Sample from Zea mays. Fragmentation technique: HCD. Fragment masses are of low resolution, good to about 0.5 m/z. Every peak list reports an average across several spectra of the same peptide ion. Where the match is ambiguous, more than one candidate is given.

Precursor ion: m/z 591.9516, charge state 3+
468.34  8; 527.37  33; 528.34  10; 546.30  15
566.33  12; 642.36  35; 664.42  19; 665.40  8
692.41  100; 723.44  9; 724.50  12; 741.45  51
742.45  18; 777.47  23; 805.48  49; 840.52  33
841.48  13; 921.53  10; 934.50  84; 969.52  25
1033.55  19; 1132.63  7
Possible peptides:
#1 SRDGEFLEVVDHDQK (probable)
Modifications: none
Elemental formula: C75H116N22O28
Theoretical neutral mass: 1772.8329 Da
Bonds covered: 6 of 14
Annotation:
527.37: y4
528.34: y4 iso1
642.36: y5
664.42: a6
692.41: b6
723.44: y6-H2O
741.45: y6
742.45: y6 iso1
777.47: a7
805.48: b7
840.52: y7
841.48: y7 iso1
934.50: b8
969.52: y8
1033.55: b9
1132.63: b10